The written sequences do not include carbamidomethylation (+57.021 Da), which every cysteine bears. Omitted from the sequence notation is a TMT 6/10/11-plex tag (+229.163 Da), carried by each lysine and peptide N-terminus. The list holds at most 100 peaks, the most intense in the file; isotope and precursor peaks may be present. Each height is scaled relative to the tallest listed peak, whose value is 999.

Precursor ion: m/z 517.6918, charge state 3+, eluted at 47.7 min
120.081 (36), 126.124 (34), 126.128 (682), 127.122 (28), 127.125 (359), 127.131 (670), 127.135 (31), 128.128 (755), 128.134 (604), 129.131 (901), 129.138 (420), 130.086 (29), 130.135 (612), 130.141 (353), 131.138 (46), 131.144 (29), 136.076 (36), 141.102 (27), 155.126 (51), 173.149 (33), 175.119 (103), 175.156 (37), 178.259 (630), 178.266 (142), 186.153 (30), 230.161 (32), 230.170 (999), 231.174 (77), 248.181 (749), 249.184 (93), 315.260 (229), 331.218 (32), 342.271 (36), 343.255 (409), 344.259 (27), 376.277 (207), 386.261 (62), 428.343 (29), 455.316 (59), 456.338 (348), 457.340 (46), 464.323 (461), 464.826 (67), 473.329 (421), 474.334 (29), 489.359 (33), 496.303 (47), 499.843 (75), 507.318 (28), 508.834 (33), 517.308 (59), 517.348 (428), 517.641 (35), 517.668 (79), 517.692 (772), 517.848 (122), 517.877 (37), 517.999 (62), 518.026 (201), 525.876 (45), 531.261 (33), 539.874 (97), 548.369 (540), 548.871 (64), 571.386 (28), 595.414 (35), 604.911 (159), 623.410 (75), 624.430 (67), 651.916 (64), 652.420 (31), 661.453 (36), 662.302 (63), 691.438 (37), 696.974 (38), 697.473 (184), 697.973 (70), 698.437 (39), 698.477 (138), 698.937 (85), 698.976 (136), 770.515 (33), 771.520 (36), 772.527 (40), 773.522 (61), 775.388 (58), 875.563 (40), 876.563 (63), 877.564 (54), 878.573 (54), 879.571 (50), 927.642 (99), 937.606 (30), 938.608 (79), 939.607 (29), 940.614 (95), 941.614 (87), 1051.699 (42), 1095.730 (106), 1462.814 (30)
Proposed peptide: IIPAPKPK [0.99]
Chemical formula: C66[13C]12H134N13[15N]3O15; Mass error: +0.5 ppm; Explained intensity: 68%; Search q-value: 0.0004
Peak annotations: intact tag = 230.170; tag reporter = 129.131; prec 3+ = 517.692; tag reporter = 128.128; tag reporter = 126.128; tag reporter = 127.131; tag reporter = 130.135; tag reporter = 128.134; y6 2+ = 548.369; y4 2+ = 464.323; y2 = 473.329; tag reporter = 129.138; b1 = 343.255; tag reporter = 127.125; tag reporter = 130.141; b2 = 456.338; a1 = 315.260; y1 = 376.277; y7 2+ = 604.911; y6 = 1095.730; y4 = 927.642; b6 2+ = 539.874; intact tag M+1 = 231.174; y5 2+ = 499.843; internal PAPK = 623.410; y4 2+ M+1 = 464.826; b4 = 624.430; y6 2+ M+1 = 548.871; y2-H2O = 455.316; tag reporter = 131.138; b2 M+1 = 457.340; tag reporter = 126.124; tag reporter = 127.135; y2 M+1 = 474.334; tag reporter = 131.144; a2 = 428.343; tag reporter = 127.122; b1 M+1 = 344.259

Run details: The sample was taken from Cricetulus griseus. Conditions of this sample: tmt channels: CHO-K1-IgG cells, CHL-YN-IgG cells, lung tissue (triplicates); fraction: 23. Digestion was done with trypsin. Fragmentation by HCD; spectra measured on Orbitrap Fusion Lumos.